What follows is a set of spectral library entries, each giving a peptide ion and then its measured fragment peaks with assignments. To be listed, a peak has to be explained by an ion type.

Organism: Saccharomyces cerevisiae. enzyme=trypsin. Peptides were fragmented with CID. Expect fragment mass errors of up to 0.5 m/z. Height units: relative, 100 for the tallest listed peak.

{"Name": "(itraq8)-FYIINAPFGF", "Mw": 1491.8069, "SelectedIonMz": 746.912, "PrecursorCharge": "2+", "ms2": [[467.14, 60, "y4"], [468.20, 2, "y4 isotope"], [538.15, 10, "y5"], [652.26, 15, "y6"], [728.47, 9, "b3"], [738.02, 7, "parent-H2O^2"], [765.38, 6, "y7"], [841.54, 19, "b4"], [955.53, 11, "b5"], [1026.63, 100, "b6"]]}
Reliability: 99%

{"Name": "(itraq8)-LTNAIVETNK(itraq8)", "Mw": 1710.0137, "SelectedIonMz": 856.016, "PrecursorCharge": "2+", "ms2": [[390.16, 16, "a1"], [418.25, 44, "b1"], [519.23, 26, "b2"], [565.19, 25, "y2"], [633.31, 26, "b3"], [666.35, 72, "y3"], [676.37, 14, "a4"], [704.26, 57, "b4"], [789.52, 8, "a5"], [795.32, 58, "y4"], [796.35, 9, "y4 isotope"], [817.43, 100, "b5"], [818.35, 14, "b5 isotope"], [894.50, 87, "y5"], [898.39, 5, "b6-H2O"], [916.53, 60, "b6"], [1007.57, 32, "y6"], [1045.56, 54, "b7"], [1061.53, 10, "y7-NH3"], [1078.69, 25, "y7"], [1146.61, 26, "b8"], [1192.62, 34, "y8"], [1260.67, 13, "b9"], [1261.55, 8, "b9 isotope"], [1275.65, 10, "y9-H2O"], [1293.71, 77, "y9"], [1294.73, 5, "y9 isotope"]]}
Reliability: 99%